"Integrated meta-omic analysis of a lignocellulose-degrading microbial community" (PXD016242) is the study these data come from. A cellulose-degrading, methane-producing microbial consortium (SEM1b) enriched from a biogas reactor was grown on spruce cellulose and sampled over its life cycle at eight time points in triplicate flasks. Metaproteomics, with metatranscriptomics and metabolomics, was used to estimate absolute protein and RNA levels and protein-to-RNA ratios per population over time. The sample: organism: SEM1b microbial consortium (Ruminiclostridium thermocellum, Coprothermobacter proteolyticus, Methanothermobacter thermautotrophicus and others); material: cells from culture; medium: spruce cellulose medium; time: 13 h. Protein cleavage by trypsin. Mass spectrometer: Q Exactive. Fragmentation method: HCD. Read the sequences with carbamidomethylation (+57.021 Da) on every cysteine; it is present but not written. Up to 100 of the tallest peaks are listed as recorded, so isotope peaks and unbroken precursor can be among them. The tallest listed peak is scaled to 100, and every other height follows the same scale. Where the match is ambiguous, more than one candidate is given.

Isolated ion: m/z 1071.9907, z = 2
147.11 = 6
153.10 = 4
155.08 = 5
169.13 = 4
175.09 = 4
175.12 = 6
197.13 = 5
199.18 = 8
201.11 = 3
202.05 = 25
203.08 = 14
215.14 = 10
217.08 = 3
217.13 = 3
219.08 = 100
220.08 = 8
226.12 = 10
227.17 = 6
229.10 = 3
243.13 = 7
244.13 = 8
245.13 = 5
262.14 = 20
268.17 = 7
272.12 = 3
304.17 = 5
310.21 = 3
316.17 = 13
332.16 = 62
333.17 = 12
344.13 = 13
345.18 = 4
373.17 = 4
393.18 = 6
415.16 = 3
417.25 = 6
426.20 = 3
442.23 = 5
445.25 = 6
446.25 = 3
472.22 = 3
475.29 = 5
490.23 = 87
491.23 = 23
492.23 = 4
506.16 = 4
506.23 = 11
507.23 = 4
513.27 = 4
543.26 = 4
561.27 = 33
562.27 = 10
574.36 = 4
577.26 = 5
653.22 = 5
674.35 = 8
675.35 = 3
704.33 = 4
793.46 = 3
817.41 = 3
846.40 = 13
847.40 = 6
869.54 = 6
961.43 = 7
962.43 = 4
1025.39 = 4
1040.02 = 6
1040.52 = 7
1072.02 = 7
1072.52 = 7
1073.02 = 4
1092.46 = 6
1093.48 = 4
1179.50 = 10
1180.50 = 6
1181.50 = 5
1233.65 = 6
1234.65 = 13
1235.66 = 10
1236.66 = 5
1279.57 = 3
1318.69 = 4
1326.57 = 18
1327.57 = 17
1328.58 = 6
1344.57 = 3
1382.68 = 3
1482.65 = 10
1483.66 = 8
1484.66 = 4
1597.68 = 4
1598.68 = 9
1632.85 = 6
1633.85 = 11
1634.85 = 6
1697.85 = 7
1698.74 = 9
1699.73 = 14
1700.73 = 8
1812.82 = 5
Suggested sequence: AM(ox)IITDGVFSMDGDIAPMDK (confidence 99%)
Calculated monoisotopic mass: 2141.9683 Da; Share of listed intensity explained: 67%; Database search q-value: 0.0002; Precursor neutral mass: 2141.967 Da; Order not fixed by the main ion series: A1-M2, G7-V8, G13-D14
Fragment assignments: 147.11 y1, 155.08 b2-CH4SO, 197.13 IT-H2O internal, 199.18 II-CO internal, 201.11 PM-CO internal, 215.14 IT internal, 217.08 TD internal, 219.08 b2, 220.08 b2 M+1, 227.17 II internal, 229.10 PM internal, 244.13 y2-H2O, 262.14 y2, 268.17 b3-CH4SO, 272.12 DGV internal, 304.17 a3, 332.16 b3, 333.17 b3 M+1, 344.13 PMD internal, 373.17 TDGV internal, 393.18 y3, 415.16 APMD internal, 417.25 a4, 445.25 b4, 446.25 b4 M+1, 472.22 y4-H2O, 490.23 y4, 491.23 y4 M+1, 492.23 y4 M+2, 543.26 y5-H2O, 561.27 y5, 562.27 y5 M+1, 674.35 y6, 675.35 y6 M+1, 817.41 b8, 846.40 y8, 847.40 y8 M+1, 961.43 y9, 962.43 y9 M+1, 1092.46 y10, 1093.48 y10 M+1, 1179.50 y11, 1180.50 y11 M+1, 1181.50 y11 M+2, 1279.57 b12-H2O, 1326.57 y12, 1327.57 y12 M+1, 1328.58 y12 M+2, 1482.65 y14, 1483.66 y14 M+1, 1484.66 y14 M+2, 1597.68 y15, 1698.74 y16